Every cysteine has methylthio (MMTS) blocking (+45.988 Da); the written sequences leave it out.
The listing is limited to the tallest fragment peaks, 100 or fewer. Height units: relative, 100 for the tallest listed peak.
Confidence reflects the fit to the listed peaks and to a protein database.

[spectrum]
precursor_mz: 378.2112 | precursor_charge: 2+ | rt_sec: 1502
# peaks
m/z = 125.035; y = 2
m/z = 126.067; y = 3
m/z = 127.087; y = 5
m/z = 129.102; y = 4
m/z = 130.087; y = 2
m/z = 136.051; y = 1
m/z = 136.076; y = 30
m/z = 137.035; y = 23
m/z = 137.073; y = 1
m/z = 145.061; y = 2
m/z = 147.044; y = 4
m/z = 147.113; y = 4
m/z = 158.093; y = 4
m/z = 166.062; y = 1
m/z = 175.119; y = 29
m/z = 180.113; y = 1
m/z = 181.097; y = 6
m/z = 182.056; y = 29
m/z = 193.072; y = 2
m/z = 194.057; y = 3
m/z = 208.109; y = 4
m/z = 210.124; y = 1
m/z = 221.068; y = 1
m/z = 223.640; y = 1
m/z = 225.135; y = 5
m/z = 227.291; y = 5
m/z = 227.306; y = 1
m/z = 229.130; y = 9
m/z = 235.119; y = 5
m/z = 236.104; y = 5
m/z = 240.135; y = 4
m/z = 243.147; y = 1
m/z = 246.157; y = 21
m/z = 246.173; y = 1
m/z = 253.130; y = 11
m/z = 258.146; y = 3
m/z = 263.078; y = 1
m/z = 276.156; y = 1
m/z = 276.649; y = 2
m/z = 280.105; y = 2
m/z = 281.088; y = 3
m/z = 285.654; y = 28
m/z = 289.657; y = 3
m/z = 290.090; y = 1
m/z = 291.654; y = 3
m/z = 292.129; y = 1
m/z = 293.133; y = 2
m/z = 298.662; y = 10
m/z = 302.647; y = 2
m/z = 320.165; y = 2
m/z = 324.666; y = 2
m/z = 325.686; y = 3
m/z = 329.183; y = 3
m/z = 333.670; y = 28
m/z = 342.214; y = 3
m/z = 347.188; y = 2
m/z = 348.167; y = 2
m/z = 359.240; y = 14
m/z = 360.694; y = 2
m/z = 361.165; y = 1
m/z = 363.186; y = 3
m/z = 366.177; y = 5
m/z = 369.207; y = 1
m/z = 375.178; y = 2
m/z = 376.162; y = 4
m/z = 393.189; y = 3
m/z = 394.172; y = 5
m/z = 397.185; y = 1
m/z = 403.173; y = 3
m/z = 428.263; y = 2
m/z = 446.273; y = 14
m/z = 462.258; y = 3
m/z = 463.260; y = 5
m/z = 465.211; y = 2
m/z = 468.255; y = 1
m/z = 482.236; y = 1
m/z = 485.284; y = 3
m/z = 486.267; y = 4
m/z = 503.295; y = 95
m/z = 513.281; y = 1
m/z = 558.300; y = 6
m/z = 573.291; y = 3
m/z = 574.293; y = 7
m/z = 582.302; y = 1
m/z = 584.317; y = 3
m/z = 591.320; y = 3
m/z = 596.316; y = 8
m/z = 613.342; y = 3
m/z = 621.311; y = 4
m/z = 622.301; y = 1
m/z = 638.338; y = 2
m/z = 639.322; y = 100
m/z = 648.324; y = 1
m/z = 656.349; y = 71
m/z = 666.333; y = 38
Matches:
1) VH(+15.99)GSLAR 0.90
Mods: oxidation on H2
Formula: C31H54N12O10
Calculated mass: 754.4086 Da
Mass error: -1.0 ppm
Cleavages seen: 6 of 6
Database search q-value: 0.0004
Source protein: Small ribosomal subunit protein eS30z/eS30y/eS30x (RPS30A, P49689)
Residues: 4-10
Neutral mass: 754.408 Da
Interpreted peaks:
ion	m/z
y1 +R	175.119
y2 +A	246.157
y3 +L	359.240
y4 +S	446.273
y4^2	223.640
y5 +G	503.295
y6 +H(+15.99)	656.349
b2 +VH(+15.99)	253.130
b4 +GS	397.185
y1-NH3	158.093
y2-NH3	229.130
y3-NH3	342.214
y4-H2O	428.263
y5-H2O	485.284
y5-NH3	486.267
y5-H2O^2	243.147
y6-H2O	638.338
y6-NH3	639.322
y6-NH3^2	320.165
b2-H2O	235.119
a2	225.135
precursor-H2O^2	369.207
internal-GS	145.061
internal-GSL-H2O	240.135
internal-GSL	258.146
internal-GSLA	329.183

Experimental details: Sample origin: Arabidopsis thaliana. Sample conditions: strain: Col-0; material: seedlings, 7-day-old; extract: streptavidin pull-down of biotinylated proteins, on-bead trypsin digest. Peptides were produced with trypsin as the protease. Setup: Orbitrap Exploris 480, HCD.